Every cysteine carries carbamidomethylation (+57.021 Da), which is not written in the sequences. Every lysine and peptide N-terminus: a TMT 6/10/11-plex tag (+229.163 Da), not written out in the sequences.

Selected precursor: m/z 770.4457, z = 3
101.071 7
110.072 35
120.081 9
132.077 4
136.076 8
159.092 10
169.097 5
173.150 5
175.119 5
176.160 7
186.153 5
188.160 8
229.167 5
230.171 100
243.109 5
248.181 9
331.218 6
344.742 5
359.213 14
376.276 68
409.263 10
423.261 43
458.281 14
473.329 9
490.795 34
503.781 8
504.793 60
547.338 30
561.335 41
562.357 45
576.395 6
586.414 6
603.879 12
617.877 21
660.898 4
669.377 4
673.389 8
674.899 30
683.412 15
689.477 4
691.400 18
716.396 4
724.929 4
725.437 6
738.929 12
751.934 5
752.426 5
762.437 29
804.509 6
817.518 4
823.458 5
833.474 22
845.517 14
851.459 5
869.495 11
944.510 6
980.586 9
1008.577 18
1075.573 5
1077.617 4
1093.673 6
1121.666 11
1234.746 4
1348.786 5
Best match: EKEYLLNQAAEWK
Certainty: secure, 99%
Runners-up: none found
Share of listed intensity explained: 67%
Protein match: Beta-taxilin (Txlnb, Q8VBT1)
Residues: 334-346
Species: Mus musculus
Explained peaks: {"y1": 376.276, "y2": 562.357, "y3": 691.400, "y4": 762.437, "y5": 833.474, "y7": 1075.573, "b1": 359.213, "b3": 845.517, "b3++": 423.261, "b4": 1008.577, "b4++": 504.793, "b5": 1121.666, "b5++": 561.335, "b6": 1234.746, "b6++": 617.877, "b7": 1348.786, "b7++": 674.899, "b8++": 738.929, "y3-H2O": 673.389, "y6-NH3": 944.510, "a1": 331.218, "a3": 817.518, "a4": 980.586, "a5": 1093.673, "internal NQ": 243.109, "immonium Q": 101.071, "immonium Y": 136.076, "immonium W": 159.092, "whole tag": 230.171}

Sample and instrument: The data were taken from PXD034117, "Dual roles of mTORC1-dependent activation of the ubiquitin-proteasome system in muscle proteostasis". The analysed material came from Mus musculus. Experimental condition: material: skeletal muscle. The peptides come from proteins digested with trypsin. The instrument was Q Exactive HF.